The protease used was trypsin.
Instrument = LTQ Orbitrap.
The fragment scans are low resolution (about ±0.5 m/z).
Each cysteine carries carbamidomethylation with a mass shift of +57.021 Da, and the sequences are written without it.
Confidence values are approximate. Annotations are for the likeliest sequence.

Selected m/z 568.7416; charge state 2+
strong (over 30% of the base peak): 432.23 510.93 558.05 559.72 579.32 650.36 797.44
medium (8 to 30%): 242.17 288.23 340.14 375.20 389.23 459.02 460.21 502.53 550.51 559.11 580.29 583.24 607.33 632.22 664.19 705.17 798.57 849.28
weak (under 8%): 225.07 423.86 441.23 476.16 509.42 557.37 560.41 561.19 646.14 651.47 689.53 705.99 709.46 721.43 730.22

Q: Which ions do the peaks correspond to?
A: 288.23 = y2 +LR; 375.20 = y3 +S; 432.23 = y4 +G; 579.32 = y5 +F; 650.36 = y6 +A; 797.44 = y7 +F; 225.07 = b2 +S[+79.9663]G; 340.14 = b3 +D; 558.05 = b5 +FA; 705.17 = b6 +F; 849.28 = b8 +GS; 242.17 = b3-98; 389.23 = b4-98; 460.21 = b5-98; 607.33 = b6-98; 664.19 = b7-98; 559.72 = p-18(2+); 559.11 = b5 13C; 580.29 = y5 13C; 651.47 = y6 13C; 705.99 = b6 13C; 798.57 = y7 13C

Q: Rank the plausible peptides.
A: {"S[+79.9663]GDFAFGSLR": 0.99}

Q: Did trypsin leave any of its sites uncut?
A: Count: 0.

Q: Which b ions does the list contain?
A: b2, b3, b5, b6 and b8.

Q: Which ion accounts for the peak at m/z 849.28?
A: Assignment for m/z 849.28: b8, i.e. the first 8 residues (SGDFAFGS), charge 1+.